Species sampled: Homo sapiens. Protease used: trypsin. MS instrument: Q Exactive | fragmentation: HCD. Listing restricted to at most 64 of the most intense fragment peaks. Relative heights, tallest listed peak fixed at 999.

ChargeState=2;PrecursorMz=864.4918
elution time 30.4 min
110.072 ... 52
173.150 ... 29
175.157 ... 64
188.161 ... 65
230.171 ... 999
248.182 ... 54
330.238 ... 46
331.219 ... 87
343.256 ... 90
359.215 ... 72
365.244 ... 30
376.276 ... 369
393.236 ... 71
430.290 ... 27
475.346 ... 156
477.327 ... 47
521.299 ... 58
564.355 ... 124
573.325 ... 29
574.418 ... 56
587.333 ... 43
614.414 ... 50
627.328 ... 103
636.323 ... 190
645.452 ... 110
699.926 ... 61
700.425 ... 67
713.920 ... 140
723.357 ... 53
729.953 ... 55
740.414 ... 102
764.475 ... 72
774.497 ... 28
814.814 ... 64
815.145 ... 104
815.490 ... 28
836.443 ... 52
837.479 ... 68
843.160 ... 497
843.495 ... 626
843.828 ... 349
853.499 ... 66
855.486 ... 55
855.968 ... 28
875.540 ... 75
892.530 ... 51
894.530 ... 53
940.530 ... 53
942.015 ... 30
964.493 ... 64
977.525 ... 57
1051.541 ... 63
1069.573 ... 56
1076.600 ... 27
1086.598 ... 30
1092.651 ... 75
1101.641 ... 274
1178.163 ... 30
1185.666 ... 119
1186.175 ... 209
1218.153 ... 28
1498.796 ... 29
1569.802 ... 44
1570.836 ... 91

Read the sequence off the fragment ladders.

Given a precursor m/z of 864.4918 and a charge of 2+, the neutral mass equals 1726.969 Da.

y series, C-terminal end first, starting from the mass of water plus a proton (19.018):
y1 376.276: +357.258 = K(+229.16)
y2 477.327: +101.051 = T
y3 564.355: +87.028 = S
y5 764.475: +200.120 = maybe L/I + S, or T + V; order not shown
y6 892.530: +128.055 = Q
y8 1092.651: +200.121 = maybe L/I + S, or T + V; order not shown
Step from the final y ion to the whole peptide (MH+): 635.33 = residues not identified by this step

b series (read from the N-terminus; start 1.007, a proton):
b1 393.236: +392.229 = Y with the terminal +229.16
b2 521.299: +128.063 = Q
b3 636.323: +115.024 = D
b4 723.357: +87.034 = S
b5 836.443: +113.086 = L/I
b6 964.493: +128.050 = Q
b7 1051.541: +87.048 = S

The complement of y 564.355 lies 113.09 from b 1051.541: L/I

Peptide matched to the spectrum: (tmt)-YQDSLQSISTK(tmt), computed mass 1726.951 Da. The ladders do not distinguish L from I.

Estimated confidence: strong, 90%
Labelled peaks:
- 230.17: whole tag
- 365.24: a1
- 376.28: y1
- 393.24: b1
- 477.33: y2
- 521.30: b2
- 564.36: y3
- 636.32: b3
- 723.36: b4
- 764.48: y5
- 836.44: b5
- 855.49: parent-H2O²⁺
- 855.97: parent-NH3²⁺
- 892.53: y6
- 964.49: b6
- 1051.54: b7
- 1092.65: y8